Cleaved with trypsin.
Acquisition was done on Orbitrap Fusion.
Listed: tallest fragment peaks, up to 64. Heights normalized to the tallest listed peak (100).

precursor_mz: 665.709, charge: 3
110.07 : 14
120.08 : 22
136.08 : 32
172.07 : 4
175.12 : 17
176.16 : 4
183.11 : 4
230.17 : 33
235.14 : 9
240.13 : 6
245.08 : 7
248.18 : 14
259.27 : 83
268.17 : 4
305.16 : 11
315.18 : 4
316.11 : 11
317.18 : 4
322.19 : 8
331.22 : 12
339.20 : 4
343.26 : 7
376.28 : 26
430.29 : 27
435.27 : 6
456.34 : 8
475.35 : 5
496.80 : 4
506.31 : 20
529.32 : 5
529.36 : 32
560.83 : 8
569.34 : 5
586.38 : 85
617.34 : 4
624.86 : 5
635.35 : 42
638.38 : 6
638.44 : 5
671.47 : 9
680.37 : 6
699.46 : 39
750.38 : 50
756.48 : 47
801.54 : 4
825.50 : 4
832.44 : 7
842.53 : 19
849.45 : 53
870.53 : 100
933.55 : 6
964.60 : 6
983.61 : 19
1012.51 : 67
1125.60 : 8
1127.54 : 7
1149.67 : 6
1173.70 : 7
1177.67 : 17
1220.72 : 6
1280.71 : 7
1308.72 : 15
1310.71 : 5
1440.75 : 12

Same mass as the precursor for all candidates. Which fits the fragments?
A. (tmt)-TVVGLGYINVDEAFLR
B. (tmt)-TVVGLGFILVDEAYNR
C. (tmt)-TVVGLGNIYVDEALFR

The answer is C, (tmt)-TVVGLGNIYVDEALFR. b and y ions matched in the spectrum: 12 for A, 7 for B and 17 for C.

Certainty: confident, 99%
Peak assignments:
  870.53 b7+
  586.38 b4+
  1012.51 y8+
  849.45 y7+
  750.38 y6+
  756.48 b6+
  635.35 y5+
  699.46 b5+
  230.17 intact tag
  136.08 imm. Y
  529.36 b3+
  430.29 b2+
  120.08 imm. F
  506.31 y4+
  983.61 b8+
  842.53 a7+
  175.12 y1+
  331.22 b1+
  316.11 int DEA
  305.16 y2-NH3+
  671.47 a5+
  1125.60 y9+
  322.19 y2+
  245.08 int DE
  435.27 y3+
  172.07 int GN
  617.34 y5-H2O+